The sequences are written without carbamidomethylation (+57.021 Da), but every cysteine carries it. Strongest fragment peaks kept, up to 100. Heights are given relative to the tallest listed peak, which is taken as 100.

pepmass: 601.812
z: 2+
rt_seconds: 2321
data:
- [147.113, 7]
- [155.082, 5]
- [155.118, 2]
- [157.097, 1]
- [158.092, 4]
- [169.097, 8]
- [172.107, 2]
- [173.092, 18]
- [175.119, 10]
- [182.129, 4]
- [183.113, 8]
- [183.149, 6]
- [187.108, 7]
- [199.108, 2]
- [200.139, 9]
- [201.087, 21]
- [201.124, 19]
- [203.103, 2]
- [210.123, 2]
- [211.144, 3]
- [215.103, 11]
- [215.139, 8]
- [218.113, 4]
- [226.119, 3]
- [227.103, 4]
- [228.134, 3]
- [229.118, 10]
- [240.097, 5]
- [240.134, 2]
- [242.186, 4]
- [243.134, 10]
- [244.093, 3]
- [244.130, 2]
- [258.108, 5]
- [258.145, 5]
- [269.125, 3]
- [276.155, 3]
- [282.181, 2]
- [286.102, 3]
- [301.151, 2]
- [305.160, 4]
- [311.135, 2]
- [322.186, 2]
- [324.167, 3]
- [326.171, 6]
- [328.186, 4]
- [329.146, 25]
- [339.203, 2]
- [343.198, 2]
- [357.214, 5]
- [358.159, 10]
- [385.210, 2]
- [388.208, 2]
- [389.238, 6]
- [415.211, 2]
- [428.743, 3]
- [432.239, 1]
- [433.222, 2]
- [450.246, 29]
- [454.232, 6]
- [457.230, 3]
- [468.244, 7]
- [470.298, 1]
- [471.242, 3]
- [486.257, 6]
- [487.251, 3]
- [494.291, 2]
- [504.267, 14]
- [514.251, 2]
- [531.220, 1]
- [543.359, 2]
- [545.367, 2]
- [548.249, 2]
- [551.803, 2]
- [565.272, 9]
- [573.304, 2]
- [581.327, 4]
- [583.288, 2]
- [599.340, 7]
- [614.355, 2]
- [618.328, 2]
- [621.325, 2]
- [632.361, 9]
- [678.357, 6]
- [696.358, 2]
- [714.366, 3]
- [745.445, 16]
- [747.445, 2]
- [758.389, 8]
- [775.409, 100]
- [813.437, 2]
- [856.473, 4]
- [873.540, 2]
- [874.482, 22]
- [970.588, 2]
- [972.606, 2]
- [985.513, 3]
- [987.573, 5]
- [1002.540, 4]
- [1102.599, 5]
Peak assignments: 175.12 is y1; 322.19 is y2; 450.25 is y3; 565.27 is y4; 678.36 is y5; 775.41 is y6; 388.21 is y6(2+); 874.48 is y7; 1002.54 is y8; 201.09 is b2; 329.15 is b3; 158.09 is y1-NH3; 305.16 is y2-NH3; 433.22 is y3-NH3; 548.25 is y4-NH3; 758.39 is y6-NH3; 856.47 is y7-H2O; 985.51 is y8-NH3; 311.14 is b3-H2O; 621.33 is b6-NH3; 173.09 is a2; 301.15 is a3; 183.15 is internal PL-CO; 200.14 is internal QV-CO; 201.12 is internal LD-CO; 211.14 is internal PL; 228.13 is internal QV; 229.12 is internal LD; 240.10 is internal EQ-H2O; 244.09 is internal DQ; 258.11 is internal EQ; 326.17 is internal PLD; 454.23 is internal EQVP
Top hit: AEQVPLDQFR (0.99)
PTMs: none
Explained intensity: 57%
From protein: isopentenyl-diphosphate Delta-isomerase (MMYC01_205914, A0A175W387)
Location: 149-158
Taxon: Madurella mycetomatis
Order not shown by the fragments: A1-E2

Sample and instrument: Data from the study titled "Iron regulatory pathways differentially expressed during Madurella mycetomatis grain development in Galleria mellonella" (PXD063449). Species: Madurella mycetomatis. Experimental condition: strain: MM55; material: mycelia; treatment: iron limitation; time: 7 days; medium: iron-deplete yeast nitrogen base with glucose and glutamine, pH 6.5; extract: SDS lysate, FASP tryptic digest. For digestion, trypsin was used. MS/MS on Q Exactive, fragmentation by HCD.